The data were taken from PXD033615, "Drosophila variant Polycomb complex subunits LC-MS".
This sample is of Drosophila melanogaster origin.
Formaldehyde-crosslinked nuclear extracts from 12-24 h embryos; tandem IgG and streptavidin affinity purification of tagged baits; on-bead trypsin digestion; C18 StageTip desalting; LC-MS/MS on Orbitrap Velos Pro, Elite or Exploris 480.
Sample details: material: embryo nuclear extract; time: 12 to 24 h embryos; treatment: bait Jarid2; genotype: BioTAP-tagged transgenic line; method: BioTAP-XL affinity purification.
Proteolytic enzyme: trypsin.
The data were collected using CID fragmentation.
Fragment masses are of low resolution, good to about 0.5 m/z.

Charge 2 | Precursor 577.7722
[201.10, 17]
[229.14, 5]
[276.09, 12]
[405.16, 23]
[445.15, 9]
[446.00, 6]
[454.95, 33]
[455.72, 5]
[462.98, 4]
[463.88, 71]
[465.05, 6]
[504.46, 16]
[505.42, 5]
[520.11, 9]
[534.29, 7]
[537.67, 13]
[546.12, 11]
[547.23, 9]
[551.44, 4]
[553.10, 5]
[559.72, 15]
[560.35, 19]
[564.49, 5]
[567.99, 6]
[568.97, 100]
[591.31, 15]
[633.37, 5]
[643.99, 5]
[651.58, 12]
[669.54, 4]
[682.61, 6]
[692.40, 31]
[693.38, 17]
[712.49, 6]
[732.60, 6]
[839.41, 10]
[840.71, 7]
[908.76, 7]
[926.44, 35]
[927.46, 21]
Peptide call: DISM(+15.99)TSVETR
Est. probability: 99%
Mods: oxidation on M4
Theoretical neutral mass: 1153.5285 Da
Precursor mass error: +1.2 ppm
Share of listed intensity explained: 71%
Bonds covered: 7 of 9
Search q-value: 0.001
Precursor neutral mass: 1153.530 Da
Peak assignments: 568.97 = precursor-H2O++, 463.88 = y8++, 926.44 = y8, 454.95 = y8-H2O++, 692.40 = y6, 405.16 = y3, 927.46 = y8 13C, 693.38 = y6 13C, 201.10 = a2, 504.46 = y4, 591.31 = y5, 276.09 = y2, 839.41 = y7, 445.15 = b4-H2O, 229.14 = b2, 505.42 = y4 13C, 633.37 = b6-H2O